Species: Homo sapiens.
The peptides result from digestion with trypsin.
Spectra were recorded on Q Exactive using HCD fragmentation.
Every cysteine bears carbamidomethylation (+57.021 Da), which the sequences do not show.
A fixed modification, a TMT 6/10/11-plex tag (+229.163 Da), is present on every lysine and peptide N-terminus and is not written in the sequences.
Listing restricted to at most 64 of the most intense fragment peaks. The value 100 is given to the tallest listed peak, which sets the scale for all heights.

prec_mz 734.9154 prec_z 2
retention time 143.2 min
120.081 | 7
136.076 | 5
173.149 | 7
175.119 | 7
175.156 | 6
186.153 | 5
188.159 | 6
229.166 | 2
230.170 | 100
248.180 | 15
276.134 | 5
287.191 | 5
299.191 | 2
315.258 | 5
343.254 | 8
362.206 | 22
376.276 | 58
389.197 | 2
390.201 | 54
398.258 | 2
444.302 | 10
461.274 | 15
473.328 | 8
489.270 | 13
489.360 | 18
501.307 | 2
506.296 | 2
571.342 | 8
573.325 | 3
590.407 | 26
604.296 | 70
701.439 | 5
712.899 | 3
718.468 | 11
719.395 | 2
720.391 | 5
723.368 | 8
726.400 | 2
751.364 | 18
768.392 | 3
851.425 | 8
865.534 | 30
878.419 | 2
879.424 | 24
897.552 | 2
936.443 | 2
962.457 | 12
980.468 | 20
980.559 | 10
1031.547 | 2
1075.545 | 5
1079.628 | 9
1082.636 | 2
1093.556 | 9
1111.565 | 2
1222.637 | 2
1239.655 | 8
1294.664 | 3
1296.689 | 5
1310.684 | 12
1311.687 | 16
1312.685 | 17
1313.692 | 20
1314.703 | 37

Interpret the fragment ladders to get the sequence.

The precursor at m/z 734.9154, charge 2+, has a neutral mass of 1467.816 Da.

y series, read from the C-terminus, starting from water plus a proton (19.018):
y1 376.276: +357.258 = K(+229.16)
y2 489.360: +113.084 = L/I
y3 590.407: +101.047 = T
y4 718.468: +128.061 = Q
y5 865.534: +147.066 = F
y6 980.559: +115.025 = D
y7 1079.628: +99.069 = V
From the last y ion to the whole peptide (MH+): 389.20 = C(+57.02) with the terminal +229.16

Here is the b series, read from the N-terminus and starting from a proton (1.007):
b1 390.201: +389.194 = C(+57.02) with the terminal +229.16
b2 489.270: +99.069 = V
b3 604.296: +115.026 = D
b4 751.364: +147.068 = F
b5 879.424: +128.060 = Q
b6 980.468: +101.044 = T
b7 1093.556: +113.088 = L/I
From the end of the b ladder to the whole peptide (MH+, less water): 357.26 = K(+229.16)

Peptide match CVDFQTLK; calc. mass 1467.816 Da. Note that the steps do not separate L from I.

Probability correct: 0.99
What each peak is:
376.276  y1
489.360  y2
590.407  y3
718.468  y4
865.534  y5
980.559  y6
1079.628  y7
390.201  b1
489.270  b2
604.296  b3
751.364  b4
879.424  b5
980.468  b6
1093.556  b7
701.439  y4-NH3
962.457  b6-H2O
1075.545  b7-H2O
362.206  a1
461.274  a2
723.368  a4
851.425  a5
726.400  precursor-NH3^2
276.134  int. FQ
120.081  imm F
230.170  tag ion